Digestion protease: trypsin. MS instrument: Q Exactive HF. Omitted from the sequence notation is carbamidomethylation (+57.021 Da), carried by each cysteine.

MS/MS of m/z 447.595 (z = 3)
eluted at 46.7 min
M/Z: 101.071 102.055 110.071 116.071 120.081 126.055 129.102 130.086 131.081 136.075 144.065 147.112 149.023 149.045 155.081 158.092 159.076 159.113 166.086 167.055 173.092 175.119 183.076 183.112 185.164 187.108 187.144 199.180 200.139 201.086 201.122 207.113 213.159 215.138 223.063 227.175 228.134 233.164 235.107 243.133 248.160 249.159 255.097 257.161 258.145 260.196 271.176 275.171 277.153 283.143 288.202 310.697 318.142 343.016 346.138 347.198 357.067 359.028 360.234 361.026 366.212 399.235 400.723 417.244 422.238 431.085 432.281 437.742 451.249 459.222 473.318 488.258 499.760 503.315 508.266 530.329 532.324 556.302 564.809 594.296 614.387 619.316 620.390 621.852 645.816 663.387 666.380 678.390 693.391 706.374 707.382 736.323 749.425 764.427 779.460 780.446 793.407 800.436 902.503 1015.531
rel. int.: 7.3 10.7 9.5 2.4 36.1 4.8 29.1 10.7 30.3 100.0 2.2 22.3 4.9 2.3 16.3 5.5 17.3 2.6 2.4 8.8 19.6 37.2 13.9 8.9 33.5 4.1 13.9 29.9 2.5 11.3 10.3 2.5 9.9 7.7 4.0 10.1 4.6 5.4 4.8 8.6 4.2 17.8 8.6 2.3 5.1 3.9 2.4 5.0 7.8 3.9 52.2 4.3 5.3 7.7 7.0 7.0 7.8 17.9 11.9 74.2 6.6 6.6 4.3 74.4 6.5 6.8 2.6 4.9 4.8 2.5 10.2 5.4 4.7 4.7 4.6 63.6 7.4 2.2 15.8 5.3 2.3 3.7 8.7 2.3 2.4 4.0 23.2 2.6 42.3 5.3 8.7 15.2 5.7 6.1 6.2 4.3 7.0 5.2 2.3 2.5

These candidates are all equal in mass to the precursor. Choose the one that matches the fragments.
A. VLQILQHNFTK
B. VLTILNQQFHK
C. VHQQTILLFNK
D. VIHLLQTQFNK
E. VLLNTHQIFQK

Answer E: VLLNTHQIFQK. How many b and y ions does each candidate match? 4 for A, 3 for B, 4 for C, 4 for D and 12 for E.

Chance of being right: 0.99
Ion assignments: 120.081 -> F immonium, 185.164 -> a2, 129.102 -> y1-H2O, 147.112 -> y1, 564.809 -> y9++, 130.086 -> y1-NH3, 213.159 -> b2, 110.071 -> H immonium, 101.071 -> Q immonium, 422.238 -> y3, 800.436 -> y6, 258.145 -> y2-NH3, 275.171 -> y2, 451.249 -> y7++, 499.760 -> y8-NH3++, 508.266 -> y8++, 400.723 -> y6++, 663.387 -> y5, 678.390 -> b6, 1015.531 -> y8, 902.503 -> b8-NH3, 257.161 -> y2-H2O, 556.302 -> y9-NH3++
Further peaks fit a co-eluting peptide: EAYLELR, charge 2, m/z 447.24; its peaks: 175.119 -> y1, 201.086 -> b2, 288.202 -> y2, 417.244 -> y3, 530.329 -> y4, 693.391 -> y5, 764.427 -> y6